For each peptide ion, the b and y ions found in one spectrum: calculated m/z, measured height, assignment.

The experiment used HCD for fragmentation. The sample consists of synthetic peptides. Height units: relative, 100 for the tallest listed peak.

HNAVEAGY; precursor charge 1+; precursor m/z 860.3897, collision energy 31
182.081=3.00% y1
239.103=4.00% y2
252.109=100.00% b2
310.140=4.00% y3
323.146=68.99% b3
422.215=60.99% b4
439.182=3.00% y4
551.257=42.99% b5
622.294=27.00% b6
679.316=12.00% b7

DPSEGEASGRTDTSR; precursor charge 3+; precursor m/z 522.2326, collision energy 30
213.087=12.00% b2
262.151=4.00% y2
300.119=9.00% b3
363.199=8.00% y3
396.702=3.00% y7 2+
429.162=3.00% b4
440.218=8.00% y8 2+
475.736=20.00% y9 2+
478.226=3.00% y4
540.257=10.00% y10 2+
568.768=85.99% y11 2+
633.289=45.00% y12 2+
676.805=100.00% y13 2+
725.332=4.00% y14 2+

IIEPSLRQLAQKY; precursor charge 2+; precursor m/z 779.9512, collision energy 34
182.081=4.00% y1
227.175=100.00% b2
310.176=56.98% y2
356.218=14.00% b3
438.235=5.00% y3
469.277=1.00% b8 2+
509.272=7.00% y4
602.346=47.00% y10 2+
622.356=2.00% y5
666.867=13.00% y11 2+
723.409=5.00% y12 2+
750.414=2.00% y6
809.488=5.00% b7
906.516=6.00% y7
937.547=6.00% b8
1019.600=3.00% y8
1050.631=8.00% b9
1106.632=9.00% y9
1121.668=23.00% b10
1203.684=96.00% y10
1249.726=27.00% b11
1332.727=37.01% y11
1445.811=5.00% y12

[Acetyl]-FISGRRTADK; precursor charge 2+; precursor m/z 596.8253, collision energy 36
147.113=8.00% y1
262.140=3.00% y2
303.170=8.00% b2
333.177=2.00% y3
380.217=2.00% b6 2+
390.202=2.00% b3
430.741=4.00% b7 2+
434.225=2.00% y4
445.744=2.00% y8 2+
466.259=5.00% b8 2+
523.773=100.00% b9 2+
603.325=2.00% b5
803.448=2.00% y7
890.480=2.00% y8

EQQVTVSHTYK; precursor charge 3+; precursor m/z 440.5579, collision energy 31
147.113=15.00% y1
258.108=5.00% b2
274.645=5.00% y4 2+
310.176=11.00% y2
318.161=16.00% y5 2+
367.695=23.00% y6 2+
386.167=2.00% b3
411.224=25.00% y3
418.219=43.99% y7 2+
467.753=12.00% y8 2+
485.235=2.00% b4
548.283=18.01% y4
635.315=100.00% y5
734.383=35.01% y6
835.431=41.99% y7
934.499=4.00% y8

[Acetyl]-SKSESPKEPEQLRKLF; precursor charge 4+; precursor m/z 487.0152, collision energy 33
166.086=79.98% y1
226.155=52.98% y5 3+
258.145=12.00% b2
279.170=12.00% y2
281.129=1.00% b5 2+
338.729=3.00% y5 2+
344.206=6.00% y8 3+
345.177=11.00% b3
393.703=6.00% b7 2+
402.758=11.00% y6 2+
407.265=6.00% y3
429.919=3.00% y10 3+
458.225=20.00% b8 2+
462.270=28.00% y11 3+
467.279=8.00% y7 2+
474.219=17.00% b4
491.280=26.00% y12 3+
513.599=4.00% b13 3+
515.806=100.00% y8 2+
534.295=3.00% y13 3+
556.297=12.00% b14 3+
561.251=16.00% b5
563.305=45.00% y14 3+
580.327=15.00% y9 2+
593.992=12.00% b15 3+
606.004=13.00% y15 3+
644.375=18.99% y10 2+
658.304=20.00% b6
676.450=18.01% y5
692.901=27.00% y11 2+
736.417=17.00% y12 2+
800.938=3.00% y13 2+
804.509=17.00% y6
833.942=3.00% b14 2+
844.454=5.00% y14 2+
915.442=3.00% b8
933.552=8.00% y7
1030.604=29.00% y8
1159.647=6.00% y9
1287.742=1.00% y10

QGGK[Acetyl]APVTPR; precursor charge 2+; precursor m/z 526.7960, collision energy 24
186.087=3.00% b2
243.109=6.00% b3
272.172=18.01% y2
285.174=1.00% y5 2+
373.219=17.00% y3
405.745=2.00% y7 2+
413.214=5.00% b4
434.256=3.00% y8 2+
484.251=9.00% b5
569.341=100.00% y5
640.378=32.01% y6
680.373=2.00% b7
781.420=2.00% b8
810.483=3.00% y7
867.505=6.00% y8
924.526=4.00% y9

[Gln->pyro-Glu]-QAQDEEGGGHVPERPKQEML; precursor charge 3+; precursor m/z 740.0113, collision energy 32
132.102=10.00% y1
183.076=23.00% b2
263.142=12.00% y2
311.135=68.99% b3
426.162=38.99% b4
555.205=7.00% b5
564.298=26.00% y9 2+
613.832=6.00% y10 2+
682.361=3.00% y11 2+
710.872=7.00% y12 2+
739.383=12.00% y13 2+
745.391=7.00% y6
767.893=52.98% y14 2+
832.415=40.99% y15 2+
896.936=23.00% y16 2+
901.492=7.00% y7
954.449=36.01% y17 2+
978.446=8.00% b18 2+
992.370=10.00% b10
1091.439=7.00% b11
1127.588=100.00% y9
1226.656=13.00% y10

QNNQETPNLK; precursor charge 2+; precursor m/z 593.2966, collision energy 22
147.113=18.01% y1
243.109=18.99% b2
260.197=7.00% y2
357.152=14.00% b3
374.240=3.00% y3
471.293=100.00% y4
472.246=8.00% y8 2+
485.210=6.00% b4
529.267=5.00% y9 2+
572.340=62.99% y5
614.253=7.00% b5
701.383=40.99% y6
715.301=8.00% b6
829.441=16.00% y7
943.484=23.00% y8
1039.480=5.00% b9
1057.527=4.00% y9

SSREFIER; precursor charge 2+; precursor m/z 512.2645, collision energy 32
175.071=12.00% b2
175.119=100.00% y1
304.162=12.00% y2
331.172=12.00% b3
347.182=2.00% y5 2+
417.246=13.00% y3
425.233=6.00% y6 2+
460.215=13.00% b4
468.749=5.00% y7 2+
564.314=32.01% y4
607.283=21.00% b5
693.357=45.00% y5
720.367=37.01% b6
849.410=70.02% b7

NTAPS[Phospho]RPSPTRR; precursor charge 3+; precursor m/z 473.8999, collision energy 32
175.119=60.99% y1
216.098=100.00% b2
265.164=9.00% y4 2+
287.135=12.00% b3
357.206=15.00% y6 2+
567.282=37.99% y9 2+
602.801=30.00% y10 2+
653.325=11.00% y11 2+
713.405=8.00% y6

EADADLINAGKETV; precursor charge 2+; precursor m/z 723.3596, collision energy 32
118.086=21.00% y1
201.087=35.01% b2
219.134=39.99% y2
316.114=45.00% b3
348.177=6.00% y3
387.151=8.00% b4
476.271=23.00% y4
502.178=38.99% b5
533.293=64.99% y5
604.330=40.99% y6
615.262=41.99% b6
718.373=100.00% y7
728.346=9.00% b7
831.457=54.00% y8
944.541=20.00% y9
1059.568=20.00% y10
1130.605=10.00% y11
1227.585=9.00% b12
1245.632=9.00% y12

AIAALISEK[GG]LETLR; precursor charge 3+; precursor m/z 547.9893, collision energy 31
175.119=13.00% y1
185.128=58.01% b2
256.166=77.00% b3
288.203=9.00% y2
327.203=16.00% b4
389.251=25.00% y3
437.261=10.00% y6 2+
440.287=7.00% b5
501.783=7.00% y7 2+
518.293=31.01% y4
545.299=34.01% y8 2+
601.841=46.00% y9 2+
631.377=34.01% y5
658.383=29.00% y10 2+
693.901=16.00% y11 2+
729.420=79.98% y12 2+
873.515=24.00% y6
1002.558=23.00% y7
1089.590=100.00% y8
1202.674=18.01% y9